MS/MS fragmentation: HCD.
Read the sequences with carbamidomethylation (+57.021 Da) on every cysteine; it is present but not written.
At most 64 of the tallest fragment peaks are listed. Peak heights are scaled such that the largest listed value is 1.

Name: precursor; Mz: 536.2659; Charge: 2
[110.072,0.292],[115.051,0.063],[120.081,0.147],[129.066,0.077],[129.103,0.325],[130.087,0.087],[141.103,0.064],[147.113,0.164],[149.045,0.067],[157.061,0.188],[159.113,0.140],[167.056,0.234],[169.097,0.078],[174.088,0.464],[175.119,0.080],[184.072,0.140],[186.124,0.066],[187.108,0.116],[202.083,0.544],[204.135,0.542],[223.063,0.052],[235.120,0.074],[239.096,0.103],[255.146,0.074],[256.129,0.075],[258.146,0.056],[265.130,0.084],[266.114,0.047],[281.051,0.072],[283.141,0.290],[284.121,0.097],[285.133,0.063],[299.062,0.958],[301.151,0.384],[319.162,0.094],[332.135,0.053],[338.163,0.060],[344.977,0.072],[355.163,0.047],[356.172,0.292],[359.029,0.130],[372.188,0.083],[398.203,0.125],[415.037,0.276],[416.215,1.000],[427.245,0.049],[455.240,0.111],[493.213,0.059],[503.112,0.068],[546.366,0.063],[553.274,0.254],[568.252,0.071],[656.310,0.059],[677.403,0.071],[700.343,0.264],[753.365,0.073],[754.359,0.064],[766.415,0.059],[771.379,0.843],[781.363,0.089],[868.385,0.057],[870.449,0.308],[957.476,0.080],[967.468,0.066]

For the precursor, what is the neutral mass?
1070.517 Da [(m/z − 1.00728) × 2].

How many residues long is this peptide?
The peptide is 10 residues long.

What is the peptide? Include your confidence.
NSVAFHPDGK
Certainty: high, 99%
Other candidates: -

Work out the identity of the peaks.
110.072 [imm(H)] | 120.081 [imm(F)] | 129.103 [y1-H2O] | 130.087 [y1-NH3] | 147.113 [y1] | 174.088 [a2] | 184.072 [b2-H2O] | 186.124 [y2-H2O] | 187.108 [y2-NH3] | 202.083 [b2] | 204.135 [y2] | 235.120 [internal-HP] | 258.146 [internal-SVA] | 283.141 [b3-H2O] | 284.121 [b3-NH3] | 285.133 [internal-FH] | 301.151 [b3] | 319.162 [y3] | 355.163 [b4-NH3] | 356.172 [internal-AFH] | 372.188 [b4] | 398.203 [y4-H2O] | 416.215 [y4] | 455.240 [internal-VAFH] | 553.274 [y5] | 656.310 [b6] | 700.343 [y6] | 753.365 [b7] | 754.359 [y7-NH3] | 771.379 [y7] | 870.449 [y8] | 957.476 [y9]

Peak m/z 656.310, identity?
The peak at m/z 656.310 comes from b6, that is, the first 6 residues (NSVAFH), charge 1+.

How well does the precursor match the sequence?
Calculation gives m/z 536.2645, hence an error of +2.6 ppm.

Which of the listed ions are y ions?
y1, y2, y3, y4, y5, y6, y7, y8 and y9.

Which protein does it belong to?
Eukaryotic translation initiation factor 3 subunit I (EIF3I, Q13347), residues 289 to 298.